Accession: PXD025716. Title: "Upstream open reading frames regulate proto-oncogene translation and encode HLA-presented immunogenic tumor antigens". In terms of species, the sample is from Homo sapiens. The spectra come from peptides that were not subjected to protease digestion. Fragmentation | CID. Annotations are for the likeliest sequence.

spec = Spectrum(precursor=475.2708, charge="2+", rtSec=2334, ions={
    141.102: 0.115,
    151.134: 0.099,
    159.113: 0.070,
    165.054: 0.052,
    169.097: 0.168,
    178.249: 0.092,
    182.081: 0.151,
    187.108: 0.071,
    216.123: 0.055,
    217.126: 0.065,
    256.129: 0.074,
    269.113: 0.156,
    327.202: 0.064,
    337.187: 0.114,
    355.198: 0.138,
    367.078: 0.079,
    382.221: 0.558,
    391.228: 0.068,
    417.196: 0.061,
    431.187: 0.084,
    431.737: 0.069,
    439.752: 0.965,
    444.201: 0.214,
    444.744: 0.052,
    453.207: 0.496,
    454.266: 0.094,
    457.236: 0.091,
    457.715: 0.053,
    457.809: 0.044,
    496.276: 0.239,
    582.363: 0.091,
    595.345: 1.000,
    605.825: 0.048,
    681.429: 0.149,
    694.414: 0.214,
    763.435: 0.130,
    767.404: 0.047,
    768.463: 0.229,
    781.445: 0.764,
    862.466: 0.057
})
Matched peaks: 182.081 (y1+); 269.113 (y2+); 496.276 (y4+); 595.345 (y5+); 694.414 (y6+); 781.445 (y7+); 391.228 (y7++); 439.752 (y8++); 169.097 (b2+); 256.129 (b3+); 355.198 (b4+); 454.266 (b5+); 582.363 (b6+); 681.429 (b7+); 768.463 (b8+); 763.435 (y7-H2O+); 382.221 (y7-H2O++); 337.187 (b4-H2O+); 141.102 (a2+); 327.202 (a4+); 159.113 (internal SV-CO); 187.108 (internal SV)
Interpretation: APSVVKVSY
Conf.: 99%
Formula: C44H72N10O13; Precursor mass error: -1.0 ppm; Explained intensity: 76%; Measured neutral mass: 948.527 Da; Residues the ladder does not order: none